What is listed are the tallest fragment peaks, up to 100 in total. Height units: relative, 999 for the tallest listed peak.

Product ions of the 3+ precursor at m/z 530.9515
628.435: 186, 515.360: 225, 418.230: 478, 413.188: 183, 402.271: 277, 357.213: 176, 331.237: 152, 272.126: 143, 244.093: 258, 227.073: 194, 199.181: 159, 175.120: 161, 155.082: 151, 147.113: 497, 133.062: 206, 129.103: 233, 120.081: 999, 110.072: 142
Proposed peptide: EAFTGVDQDLLAALK [very likely]
PTMs: none; Mass error: +1.6 ppm; Intensity explained: 62%; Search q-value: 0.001; Protein's organism: Paracoccus denitrificans; Precursor neutral mass: 1589.833 Da; Residues the ladder does not order: E1-D9, A13-L14
Matched peaks: imm F (120.08), y1 (147.11), y4 (402.27), internal DQ (244.09), y1-H2O (129.10), y5 (515.36), y6 (628.44), y3 (331.24), internal GVD (272.13)

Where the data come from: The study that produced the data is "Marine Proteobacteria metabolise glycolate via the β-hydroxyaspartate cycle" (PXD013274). Source species: Paracoccus denitrificans PD1222. The study asks how marine Proteobacteria assimilate glyoxylate derived from glycolate, and proposes the β-hydroxyaspartate cycle. The proteome of Paracoccus denitrificans grown on glycolate was compared with growth on succinate, with four replicate cultures per carbon source. Recorded for this sample: strain: PD1222; material: cells; time: mid-exponential phase; extract: SDS lysate, tryptic peptides (SP3). Proteolysis was carried out with trypsin. Acquisition was done on Q Exactive.